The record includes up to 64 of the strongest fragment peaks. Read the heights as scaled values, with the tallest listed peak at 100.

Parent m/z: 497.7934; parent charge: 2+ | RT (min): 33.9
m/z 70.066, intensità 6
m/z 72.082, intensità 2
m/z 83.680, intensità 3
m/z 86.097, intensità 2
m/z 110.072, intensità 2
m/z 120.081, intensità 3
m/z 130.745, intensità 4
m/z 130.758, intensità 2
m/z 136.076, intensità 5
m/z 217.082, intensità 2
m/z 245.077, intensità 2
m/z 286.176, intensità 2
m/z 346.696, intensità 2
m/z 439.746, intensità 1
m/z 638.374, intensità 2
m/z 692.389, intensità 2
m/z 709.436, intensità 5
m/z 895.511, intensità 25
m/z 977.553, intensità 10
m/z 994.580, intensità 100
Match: REPVRAPAV [0.90]
Molecular formula: C43H75N15O12; Mass error: +0.3 ppm; Intensity explained: 66%; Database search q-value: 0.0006; From protein: Ribosome-binding protein 1 (RRBP1, Q9P2E9); Precursor neutral mass: 993.572 Da; Order not fixed by the main ion series: R1-E2, P3-R5, P7-V9
Fragment assignments:
m/z 286.176: y3+
m/z 709.436: y7+
m/z 638.374: b5+
m/z 692.389: b6-NH3+
m/z 346.696: b6-NH3++
m/z 994.580: precursor+
m/z 70.066: imm. P
m/z 72.082: imm. V

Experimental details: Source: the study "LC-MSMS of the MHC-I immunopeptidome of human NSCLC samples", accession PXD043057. Sample source (organism): Homo sapiens. Which protease was used? None; the peptides were measured undigested. Data were collected on orbitrap.